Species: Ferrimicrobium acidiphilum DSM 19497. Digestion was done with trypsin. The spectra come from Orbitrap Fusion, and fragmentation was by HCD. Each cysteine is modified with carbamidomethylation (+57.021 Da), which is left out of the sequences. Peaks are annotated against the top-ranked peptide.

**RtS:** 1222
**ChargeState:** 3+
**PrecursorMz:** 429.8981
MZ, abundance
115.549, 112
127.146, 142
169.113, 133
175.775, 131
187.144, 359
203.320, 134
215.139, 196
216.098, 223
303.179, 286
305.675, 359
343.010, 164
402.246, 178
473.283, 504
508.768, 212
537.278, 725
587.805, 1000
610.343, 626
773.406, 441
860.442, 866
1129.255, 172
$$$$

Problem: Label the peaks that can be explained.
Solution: {"y3 +AGR": 303.18, "y4 +V": 402.25, "y5 +A": 473.28, "y6 +H": 610.34, "y6^2": 305.68, "y7 +Y": 773.41, "y8 +S": 860.44, "y10^2 +GV": 508.77, "y11^2 +G": 537.28, "y12^2 +T": 587.81, "b2 +IT": 215.14, "a2": 187.14, "internal TGG": 216.10}

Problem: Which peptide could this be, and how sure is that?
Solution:
- ITGGVSYHAVAGR (0.99)

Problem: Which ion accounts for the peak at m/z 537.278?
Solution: Peak m/z 537.278 -> y11^2: the last 11 residues (GGVSYHAVAGR), charge 2+.